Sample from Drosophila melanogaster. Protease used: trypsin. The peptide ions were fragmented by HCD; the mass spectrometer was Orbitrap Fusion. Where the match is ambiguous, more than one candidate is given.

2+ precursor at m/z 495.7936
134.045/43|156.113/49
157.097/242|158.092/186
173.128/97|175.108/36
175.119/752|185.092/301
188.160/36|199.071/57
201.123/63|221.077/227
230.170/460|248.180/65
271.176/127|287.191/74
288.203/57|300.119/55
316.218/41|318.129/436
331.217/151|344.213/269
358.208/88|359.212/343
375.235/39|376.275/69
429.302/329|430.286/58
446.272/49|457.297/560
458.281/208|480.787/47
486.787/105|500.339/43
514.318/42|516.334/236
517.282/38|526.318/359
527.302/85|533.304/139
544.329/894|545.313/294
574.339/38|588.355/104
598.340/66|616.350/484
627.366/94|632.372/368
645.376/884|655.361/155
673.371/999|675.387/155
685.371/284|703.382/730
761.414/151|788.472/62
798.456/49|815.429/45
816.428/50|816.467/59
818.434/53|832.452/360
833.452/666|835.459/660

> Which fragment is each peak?
y1 +R (175.119) | y2 +L (288.203) | y3 +S (375.235) | y4 +A (446.272) | y5 +S (533.304) | y6 +V (632.372) | b1 +[TMT6plex]-E (359.212) | b2 +V (458.281) | b3 +S (545.313) | b4 +A (616.350) | b5 +S (703.382) | b6 +L (816.467) | y1-NH3 (158.092) | y2-NH3 (271.176) | y3-NH3 (358.208) | b3-H2O (527.302) | b4-H2O (598.340) | b5-H2O (685.371) | b6-H2O (798.456) | a1 (331.217) | a2 (430.286) | a4 (588.355) | a5 (675.387) | a6 (788.472) | precursor-H2O++ (486.787) | whole tag (230.170)

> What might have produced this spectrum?
1. [TMT6plex]-EVSASLR 0.85
2. [TMT6plex]-EVSASIR 0.15